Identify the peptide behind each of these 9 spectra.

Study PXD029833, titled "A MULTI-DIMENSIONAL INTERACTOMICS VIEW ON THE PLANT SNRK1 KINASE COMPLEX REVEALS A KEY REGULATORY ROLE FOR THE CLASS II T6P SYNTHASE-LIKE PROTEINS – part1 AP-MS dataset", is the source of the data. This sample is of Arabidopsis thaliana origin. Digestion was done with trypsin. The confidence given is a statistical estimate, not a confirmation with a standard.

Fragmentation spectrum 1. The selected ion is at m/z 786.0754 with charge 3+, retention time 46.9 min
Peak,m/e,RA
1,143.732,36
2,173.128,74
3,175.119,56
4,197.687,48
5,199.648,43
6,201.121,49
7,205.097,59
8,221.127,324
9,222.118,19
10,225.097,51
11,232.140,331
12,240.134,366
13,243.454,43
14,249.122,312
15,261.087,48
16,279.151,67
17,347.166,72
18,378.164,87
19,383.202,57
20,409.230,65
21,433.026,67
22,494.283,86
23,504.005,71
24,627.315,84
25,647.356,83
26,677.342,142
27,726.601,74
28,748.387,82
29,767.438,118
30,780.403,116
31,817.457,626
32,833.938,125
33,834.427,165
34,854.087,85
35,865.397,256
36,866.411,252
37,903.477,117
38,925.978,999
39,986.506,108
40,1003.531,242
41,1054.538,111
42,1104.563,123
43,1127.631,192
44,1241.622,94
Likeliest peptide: TFEKPSPIQSHTWPFLLDGR (99%)
Calculated mass: 2355.2012 Da
Precursor mass error: +1.4 ppm
Neutral mass: 2355.204 Da
Order taken from the database: T1-F2, P5-S6, P7-S10, H11-T12, P14-L17
Annotation:
175.12  y1
221.13  a2
222.12  y4-NH3++
225.10  internal-SH
232.14  y2
249.12  b2
347.17  y3
378.16  b3
409.23  y7++
677.34  b12++
780.40  prec-NH3+++
817.46  y7
833.94  y14++
925.98  y16++
986.51  y8-NH3
1003.53  y8
1054.54  y18++
1241.62  y10

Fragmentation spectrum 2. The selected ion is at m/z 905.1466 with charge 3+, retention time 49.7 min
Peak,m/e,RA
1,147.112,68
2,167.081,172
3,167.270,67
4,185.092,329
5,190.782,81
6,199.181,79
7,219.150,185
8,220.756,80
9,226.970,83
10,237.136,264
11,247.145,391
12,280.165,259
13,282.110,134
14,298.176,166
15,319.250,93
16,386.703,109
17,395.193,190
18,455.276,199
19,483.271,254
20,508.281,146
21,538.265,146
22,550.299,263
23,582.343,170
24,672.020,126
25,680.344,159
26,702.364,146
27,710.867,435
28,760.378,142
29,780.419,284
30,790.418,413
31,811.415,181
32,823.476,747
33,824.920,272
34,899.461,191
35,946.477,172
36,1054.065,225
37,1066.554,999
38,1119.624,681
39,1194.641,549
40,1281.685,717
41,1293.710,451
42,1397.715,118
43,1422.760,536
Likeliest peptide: VFVHVSTEIAAHEVEEIGVEHLLR (90%)
Calculated mass: 2712.4235 Da
Precursor mass error: -2.0 ppm
Neutral mass: 2712.418 Da
Order taken from the database: V1-F2, V3-H4, S6-E8, I9-A11, E16-I17, G18-R24
Annotation:
219.15  a2
237.14  internal-VH
247.15  b2
455.28  a4
483.27  b4
582.34  b5
710.87  b13++
780.42  y13++
823.48  y7
824.92  b15++
899.46  b8
1066.55  y19++
1194.64  y10
1293.71  y11
1422.76  y12

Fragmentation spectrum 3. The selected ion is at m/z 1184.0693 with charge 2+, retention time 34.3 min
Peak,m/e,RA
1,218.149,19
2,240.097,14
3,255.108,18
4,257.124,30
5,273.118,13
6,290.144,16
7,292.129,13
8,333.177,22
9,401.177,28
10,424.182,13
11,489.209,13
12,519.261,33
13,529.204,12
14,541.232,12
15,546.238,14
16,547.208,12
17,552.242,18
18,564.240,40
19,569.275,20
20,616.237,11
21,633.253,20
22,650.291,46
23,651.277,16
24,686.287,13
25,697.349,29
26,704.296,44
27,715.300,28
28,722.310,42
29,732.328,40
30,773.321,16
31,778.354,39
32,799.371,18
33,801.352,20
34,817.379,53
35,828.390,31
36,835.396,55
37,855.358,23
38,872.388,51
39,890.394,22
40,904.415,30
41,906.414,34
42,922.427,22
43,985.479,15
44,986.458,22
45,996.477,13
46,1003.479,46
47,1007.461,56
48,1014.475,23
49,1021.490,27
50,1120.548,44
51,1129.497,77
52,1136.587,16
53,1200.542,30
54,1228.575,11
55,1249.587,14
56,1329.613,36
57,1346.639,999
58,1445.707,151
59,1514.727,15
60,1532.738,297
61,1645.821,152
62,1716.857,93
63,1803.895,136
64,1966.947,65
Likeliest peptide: GSQQYSALSVPELTQQMWDAK (99%)
Calculated mass: 2366.1213 Da
Precursor mass error: +1.2 ppm
Neutral mass: 2366.124 Da
Order taken from the database: G1-Q3, A20-K21
Annotation:
218.15  y2
255.11  b3-H2O
257.12  internal-QQ
273.12  b3
292.13  internal-QY
333.18  y3
401.18  b4
489.21  internal-TQQM
519.26  y4
547.21  b5-NH3
564.24  b5
650.29  y5
651.28  b6
697.35  internal-PELTQQ
704.30  b7-H2O
722.31  b7
778.35  y6
817.38  b8-H2O
835.40  b8
904.42  b9-H2O
906.41  y7
922.43  b9
1003.48  b10-H2O
1007.46  y8
1021.49  b10
1120.55  y9
1249.59  y10
1329.61  y11-NH3
1346.64  y11
1445.71  y12
1514.73  y13-H2O
1532.74  y13
1645.82  y14
1716.86  y15
1803.90  y16
1966.95  y17

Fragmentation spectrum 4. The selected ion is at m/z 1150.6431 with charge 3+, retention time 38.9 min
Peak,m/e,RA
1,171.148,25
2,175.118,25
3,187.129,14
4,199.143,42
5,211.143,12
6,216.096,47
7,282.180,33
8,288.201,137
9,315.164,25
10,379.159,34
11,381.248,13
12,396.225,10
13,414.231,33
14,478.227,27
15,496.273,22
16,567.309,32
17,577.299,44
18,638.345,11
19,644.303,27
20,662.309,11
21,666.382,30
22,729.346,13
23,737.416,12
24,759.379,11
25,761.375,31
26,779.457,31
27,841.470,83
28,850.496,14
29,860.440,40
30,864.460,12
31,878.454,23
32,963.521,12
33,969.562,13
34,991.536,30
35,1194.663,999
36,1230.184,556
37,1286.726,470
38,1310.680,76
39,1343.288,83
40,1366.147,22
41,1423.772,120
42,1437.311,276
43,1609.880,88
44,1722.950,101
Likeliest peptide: VVSQYSTLLAPLAVDAVLSVIDPEKPEIVDLR (90%)
Calculated mass: 3448.9069 Da
Precursor mass error: +0.2 ppm
Neutral mass: 3448.907 Da
Order taken from the database: S3-Q4, S6-L8, P11-V17, S19-V20, D22-E24, P26-D30
Annotation:
171.15  a2
175.12  y1
199.14  b2
211.14  internal-PL
216.10  internal-SQ
282.18  internal-LAP
288.20  y2
315.16  internal-VSQ
379.16  internal-SQY
381.25  internal-PLAV
396.23  b4-H2O
414.23  b4
478.23  internal-VSQY
496.27  internal-PLAVD
567.31  internal-PLAVDA
577.30  b5
841.47  y7
860.44  b8-H2O
878.45  b8
969.56  y8
991.54  b9
1194.66  y22++
1230.18  y23++
1286.73  y24++
1310.68  y11
1423.77  y12
1437.31  y27++
1609.88  y14
1722.95  y15

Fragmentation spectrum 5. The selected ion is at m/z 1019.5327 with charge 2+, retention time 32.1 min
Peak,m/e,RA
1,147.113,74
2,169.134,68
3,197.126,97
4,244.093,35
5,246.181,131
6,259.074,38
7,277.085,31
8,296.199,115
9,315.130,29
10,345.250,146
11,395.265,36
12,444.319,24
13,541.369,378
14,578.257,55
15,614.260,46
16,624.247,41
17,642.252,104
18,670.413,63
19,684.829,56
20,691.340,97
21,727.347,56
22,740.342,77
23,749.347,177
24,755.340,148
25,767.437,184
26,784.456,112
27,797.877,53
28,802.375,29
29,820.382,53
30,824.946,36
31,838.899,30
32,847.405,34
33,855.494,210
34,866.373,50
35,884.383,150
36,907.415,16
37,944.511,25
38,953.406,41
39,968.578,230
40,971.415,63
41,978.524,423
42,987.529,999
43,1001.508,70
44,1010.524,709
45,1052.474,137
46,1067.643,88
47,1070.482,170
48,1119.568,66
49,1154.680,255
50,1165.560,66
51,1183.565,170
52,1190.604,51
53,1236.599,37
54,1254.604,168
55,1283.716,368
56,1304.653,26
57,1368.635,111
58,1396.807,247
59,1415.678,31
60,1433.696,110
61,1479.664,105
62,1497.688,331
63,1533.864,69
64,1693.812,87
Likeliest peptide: EM(ox)LDHLESVLANEPVVVK (99%)
Calculated mass: 2037.0452 Da
Precursor mass error: +2.7 ppm
Neutral mass: 2037.051 Da
Order taken from the database: E1-M2
Annotation:
147.11  y1
244.09  internal-NE
246.18  y2
259.07  b2-H2O
277.09  b2
296.20  internal-PVV
315.13  internal-ANE
345.25  y3
395.27  internal-PVVV
444.32  y4
541.37  y5
578.26  b5-CH4SO
614.26  a5
624.25  b5-H2O
642.25  b5
670.41  y6
684.83  b12++
691.34  b6-CH4SO
727.35  a6
740.34  b13-H2O++
749.35  b13++
755.34  b6
767.44  y14++
784.46  y7
797.88  b14++
820.38  b7-CH4SO
824.95  y15++
838.90  b15-NH3++
847.41  b15++
855.49  y8
866.37  b7-H2O
884.38  b7
907.42  b8-CH4SO
953.41  b8-H2O
968.58  y9
971.42  b8
987.53  prec-CH4SO++
1010.52  prec-H2O++
1052.47  b9-H2O
1067.64  y10
1070.48  b9
1119.57  b10-CH4SO
1154.68  y11
1165.56  b10-H2O
1183.57  b10
1190.60  b11-CH4SO
1236.60  b11-H2O
1254.60  b11
1283.72  y12
1304.65  b12-CH4SO
1368.64  b12
1396.81  y13
1433.70  b13-CH4SO
1497.69  b13
1533.86  y14
1693.81  b15

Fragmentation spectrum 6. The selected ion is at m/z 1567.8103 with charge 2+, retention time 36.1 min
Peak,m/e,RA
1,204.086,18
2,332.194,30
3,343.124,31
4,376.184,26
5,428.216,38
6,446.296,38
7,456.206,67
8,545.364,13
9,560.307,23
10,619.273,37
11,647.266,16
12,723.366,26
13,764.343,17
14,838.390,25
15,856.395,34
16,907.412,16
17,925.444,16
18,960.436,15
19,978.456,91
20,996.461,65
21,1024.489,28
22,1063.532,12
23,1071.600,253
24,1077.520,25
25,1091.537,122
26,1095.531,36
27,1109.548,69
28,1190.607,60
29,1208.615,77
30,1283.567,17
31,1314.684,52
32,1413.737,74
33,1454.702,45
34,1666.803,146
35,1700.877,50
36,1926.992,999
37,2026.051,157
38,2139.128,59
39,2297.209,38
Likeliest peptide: AIFLDYDGTLVPESSIVQDPSNEVVSVLK (90%)
Calculated mass: 3133.6071 Da
Precursor mass error: -0.3 ppm
Neutral mass: 3133.606 Da
Order taken from the database: A1-F3, L4-D5, G8-T9, P12-E13, S14-I16, Q18-D19, P20-V24, S26-K29
Annotation:
332.19  b3
376.18  internal-FLD
446.30  y4
545.36  y5
560.31  b5
723.37  b6
838.39  b7
978.46  b9-H2O
996.46  b9
1071.60  y10
1091.54  b10-H2O
1109.55  b10
1190.61  b11-H2O
1208.62  b11
1314.68  y12
1413.74  y13
1700.88  y16
1926.99  y18
2026.05  y19
2139.13  y20
2297.21  y22

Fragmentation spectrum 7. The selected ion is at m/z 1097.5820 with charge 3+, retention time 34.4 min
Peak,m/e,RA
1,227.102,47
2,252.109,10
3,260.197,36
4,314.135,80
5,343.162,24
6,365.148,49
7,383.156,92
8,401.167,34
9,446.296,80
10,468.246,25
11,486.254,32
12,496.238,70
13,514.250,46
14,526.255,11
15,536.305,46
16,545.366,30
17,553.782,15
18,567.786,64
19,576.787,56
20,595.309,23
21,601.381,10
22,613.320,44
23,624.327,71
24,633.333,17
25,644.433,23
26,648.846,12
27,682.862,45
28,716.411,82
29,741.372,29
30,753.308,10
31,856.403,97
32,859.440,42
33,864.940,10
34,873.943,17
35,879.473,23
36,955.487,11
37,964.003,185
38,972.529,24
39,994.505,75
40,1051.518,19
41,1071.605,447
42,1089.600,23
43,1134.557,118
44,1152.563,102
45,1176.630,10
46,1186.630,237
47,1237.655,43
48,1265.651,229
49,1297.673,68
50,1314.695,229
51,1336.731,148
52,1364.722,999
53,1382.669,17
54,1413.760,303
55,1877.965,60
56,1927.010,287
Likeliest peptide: RAIFLDYDGTLVPESSIVQDPSNEVVSVLK (99%)
Calculated mass: 3289.7082 Da
Precursor mass error: +4.9 ppm
Neutral mass: 3289.724 Da
Order taken from the database: R1-L5, P13-I17, P21-E24, S27-V28, L29-K30
Annotation:
227.10  internal-PE
260.20  y2
314.14  internal-PES
343.16  internal-VQD
401.17  internal-PESS
446.30  y4
514.25  internal-PESSI
536.31  y10++
545.37  y5
567.79  b10-H2O++
576.79  b10++
601.38  b5
613.32  internal-PESSIV
624.33  b11-H2O++
633.33  b11++
644.43  y6
648.85  y12-H2O++
682.86  b12++
716.41  b6
873.94  b16-H2O++
879.47  b7
955.49  y18-NH3++
964.00  y18++
994.51  b8
1051.52  b9
1071.61  y10
1134.56  b10-H2O
1152.56  b10
1186.63  y11
1237.66  a11
1265.65  b11
1297.67  y12-NH3
1314.70  y12
1336.73  a12
1364.72  b12
1413.76  y13
1877.97  b17
1927.01  y18

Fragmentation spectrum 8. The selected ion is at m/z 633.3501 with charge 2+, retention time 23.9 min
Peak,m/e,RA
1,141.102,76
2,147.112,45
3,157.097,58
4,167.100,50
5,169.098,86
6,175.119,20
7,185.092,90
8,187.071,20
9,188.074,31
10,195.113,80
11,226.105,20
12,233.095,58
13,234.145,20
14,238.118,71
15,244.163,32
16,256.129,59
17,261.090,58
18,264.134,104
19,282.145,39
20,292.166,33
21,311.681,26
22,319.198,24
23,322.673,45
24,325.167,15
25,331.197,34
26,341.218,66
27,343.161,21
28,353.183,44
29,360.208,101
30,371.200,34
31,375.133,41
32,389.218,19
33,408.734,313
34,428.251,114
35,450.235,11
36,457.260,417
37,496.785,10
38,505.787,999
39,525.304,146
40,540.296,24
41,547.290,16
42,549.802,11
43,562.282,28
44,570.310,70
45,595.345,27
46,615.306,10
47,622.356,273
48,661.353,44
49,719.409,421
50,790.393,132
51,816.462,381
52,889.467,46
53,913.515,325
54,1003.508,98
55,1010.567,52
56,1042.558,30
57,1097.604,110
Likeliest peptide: APSPPPPPPPPSK (99%)
Calculated mass: 1264.6816 Da
Precursor mass error: +3.2 ppm
Neutral mass: 1264.686 Da
Order taken from the database: A1-P2
Annotation:
141.10  a2
147.11  y1
157.10  internal-PS-CO
169.10  b2
185.09  internal-PS
195.11  internal-PP
234.15  y2
238.12  b3-H2O
256.13  b3
264.13  internal-PSP-H2O
282.15  internal-PSP
292.17  internal-PPP
311.68  y6++
331.20  y3
353.18  b4
360.21  y7++
389.22  internal-PPPP
408.73  y8++
428.25  y4
450.24  b5
457.26  y9++
496.79  y10-H2O++
505.79  y10++
525.30  y5
540.30  y11-H2O++
547.29  b6
622.36  y6
719.41  y7
816.46  y8
913.52  y9
1010.57  y10
1097.60  y11

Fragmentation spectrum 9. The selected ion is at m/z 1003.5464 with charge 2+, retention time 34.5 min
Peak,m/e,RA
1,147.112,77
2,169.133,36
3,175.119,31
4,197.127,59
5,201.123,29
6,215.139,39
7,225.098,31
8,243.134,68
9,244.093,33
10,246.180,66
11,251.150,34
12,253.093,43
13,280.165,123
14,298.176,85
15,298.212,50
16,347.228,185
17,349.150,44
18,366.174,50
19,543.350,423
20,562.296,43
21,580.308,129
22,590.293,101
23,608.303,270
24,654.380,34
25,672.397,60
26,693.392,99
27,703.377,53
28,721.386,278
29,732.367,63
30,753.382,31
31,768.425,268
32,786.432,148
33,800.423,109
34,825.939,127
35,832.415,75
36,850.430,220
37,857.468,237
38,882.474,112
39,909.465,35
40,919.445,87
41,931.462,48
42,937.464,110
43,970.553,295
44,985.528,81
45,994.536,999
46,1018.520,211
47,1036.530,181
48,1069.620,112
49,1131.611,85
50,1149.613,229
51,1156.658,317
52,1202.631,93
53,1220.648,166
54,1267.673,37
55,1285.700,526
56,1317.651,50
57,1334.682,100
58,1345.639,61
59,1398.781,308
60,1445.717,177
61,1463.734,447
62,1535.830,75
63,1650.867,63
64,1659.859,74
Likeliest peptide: ELLDHLESVLANEPVTVK (99%)
Calculated mass: 2005.0732 Da
Precursor mass error: +2.5 ppm
Neutral mass: 2005.078 Da
Order taken from the database: E1-L2, P14-V15
Annotation:
147.11  y1
169.13  internal-PV-CO
197.13  internal-PV
201.12  internal-VT
215.14  a2
225.10  internal-DH-CO
243.13  b2
244.09  internal-NE
246.18  y2
251.15  internal-HL
253.09  internal-DH
280.17  internal-PVT-H2O
298.18  internal-PVT
347.23  y3
366.17  internal-LDH
543.35  y5
580.31  a5
590.29  b5-H2O
608.30  b5
654.38  y6-H2O
672.40  y6
693.39  a6
703.38  b6-H2O
721.39  b6
732.37  b13++
768.43  y14++
786.43  y7
825.94  y15++
832.42  b7-H2O
850.43  b7
857.47  y8
882.47  y16++
909.47  a8
919.45  b8-H2O
937.46  b8
970.55  y9
994.54  prec-H2O++
1018.52  b9-H2O
1036.53  b9
1069.62  y10
1131.61  b10-H2O
1149.61  b10
1156.66  y11
1202.63  b11-H2O
1220.65  b11
1267.67  y12-H2O
1285.70  y12
1317.65  b12-NH3
1334.68  b12
1398.78  y13
1445.72  b13-H2O
1463.73  b13
1535.83  y14
1650.87  y15
1659.86  b15